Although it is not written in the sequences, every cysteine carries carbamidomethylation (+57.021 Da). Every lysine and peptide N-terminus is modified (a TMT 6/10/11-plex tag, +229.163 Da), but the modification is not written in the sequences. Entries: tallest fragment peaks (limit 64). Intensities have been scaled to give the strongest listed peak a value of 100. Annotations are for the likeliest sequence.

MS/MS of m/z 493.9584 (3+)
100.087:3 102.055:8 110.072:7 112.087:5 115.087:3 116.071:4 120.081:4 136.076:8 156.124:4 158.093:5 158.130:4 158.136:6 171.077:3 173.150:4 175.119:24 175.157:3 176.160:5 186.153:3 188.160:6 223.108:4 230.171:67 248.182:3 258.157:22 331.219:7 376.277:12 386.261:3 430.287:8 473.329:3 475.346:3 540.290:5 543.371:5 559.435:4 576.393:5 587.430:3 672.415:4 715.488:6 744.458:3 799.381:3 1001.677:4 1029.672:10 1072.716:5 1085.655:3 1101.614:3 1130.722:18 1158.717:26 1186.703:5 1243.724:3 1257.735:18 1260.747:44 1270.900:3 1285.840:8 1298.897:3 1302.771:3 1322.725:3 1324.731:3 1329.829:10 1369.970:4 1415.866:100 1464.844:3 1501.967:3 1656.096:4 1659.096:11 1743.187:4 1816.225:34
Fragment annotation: 175.119 y1 +R, 331.219 b1 +T, 430.287 b2 +V, 543.371 b3 +L, 672.415 b4 +E, 1029.672 b5 +K, 1158.717 b6 +E, 158.093 y1-NH3, 258.157 y2-CH4SO, 744.458 y4-CH4SO, 1085.655 y7-CH4SO, 1001.677 a5, 1130.722 a6, 102.055 E immonium, 112.087 R-NH3 immonium, 230.171 whole tag
Proposed peptide: TVLEKEM[Oxidation]R
How sure: 90%
Alternatives: none
Calculated monoisotopic mass: 1478.8532 Da
Matched intensity: 36%
Bond coverage: 7 of 7
Protein's organism: Homo sapiens
Observed mass: 1478.853 Da
Residues whose order the peaks leave open: none

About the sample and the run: Sample species: Homo sapiens. Sample conditions: strain: iPSC line with NKX2-1 GFP and SFTPC tdTomato reporters; material: iPSC-derived alveolar epithelial type 2 cells; genotype: doxycycline-inducible KRAS G12D in AAVS1; extract: whole proteome; tmt mix: doxycycline vs vehicle. Digestion protease: trypsin. Instrument | Q Exactive HF-X. Peaks come from MaxQuant's processed lists, in which most multiply charged fragments are given as 1+.